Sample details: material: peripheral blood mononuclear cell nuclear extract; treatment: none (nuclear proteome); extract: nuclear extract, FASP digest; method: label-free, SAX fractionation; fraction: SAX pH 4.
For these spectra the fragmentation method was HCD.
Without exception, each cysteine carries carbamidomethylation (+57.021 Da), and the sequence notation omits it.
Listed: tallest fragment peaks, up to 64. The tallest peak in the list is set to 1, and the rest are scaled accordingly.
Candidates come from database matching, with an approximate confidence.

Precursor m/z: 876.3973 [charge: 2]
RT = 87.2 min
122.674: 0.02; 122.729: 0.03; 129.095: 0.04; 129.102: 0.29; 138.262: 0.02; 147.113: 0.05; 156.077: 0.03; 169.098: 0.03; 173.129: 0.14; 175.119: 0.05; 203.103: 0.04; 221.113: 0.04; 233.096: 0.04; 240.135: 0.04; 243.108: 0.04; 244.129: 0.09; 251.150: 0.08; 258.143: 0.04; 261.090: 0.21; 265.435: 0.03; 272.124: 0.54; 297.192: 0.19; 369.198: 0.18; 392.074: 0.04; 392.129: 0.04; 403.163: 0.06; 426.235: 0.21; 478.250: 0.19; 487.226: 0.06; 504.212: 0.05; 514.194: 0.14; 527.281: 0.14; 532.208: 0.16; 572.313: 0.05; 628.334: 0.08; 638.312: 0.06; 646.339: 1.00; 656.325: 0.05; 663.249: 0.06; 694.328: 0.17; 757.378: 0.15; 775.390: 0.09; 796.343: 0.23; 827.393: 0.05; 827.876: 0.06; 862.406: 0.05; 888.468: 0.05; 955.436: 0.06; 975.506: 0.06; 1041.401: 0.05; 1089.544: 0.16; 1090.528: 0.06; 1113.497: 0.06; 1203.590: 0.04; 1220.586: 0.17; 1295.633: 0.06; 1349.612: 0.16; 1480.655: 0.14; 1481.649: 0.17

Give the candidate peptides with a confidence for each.
1) DGVMEMNSIEPAKETT [very high, 99%]

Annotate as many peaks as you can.
  221.11 y2
  478.25 y4
  646.34 y6
  775.39 y7
  888.47 y8
  975.51 y9
  1089.54 y10
  1220.59 y11
  1349.61 y12
  1480.66 y13
  272.12 b3
  403.16 b4
  532.21 b5
  663.25 b6
  203.10 y2-H2O
  628.33 y6-H2O
  757.38 y7-H2O
  514.19 b5-H2O
  244.13 a3
  504.21 a5
  169.10 int. PA
  233.10 int. ME-CO
  240.14 int. KE-H2O
  258.14 int. KE
  261.09 int. ME
  297.19 int. PAK
  392.13 int. MEM
  426.24 int. EPAK
  527.28 int. PAKET
  1481.65 y13 isotope

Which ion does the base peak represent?
m/z 646.339: y6, the last 6 residues (PAKETT), charge 1+.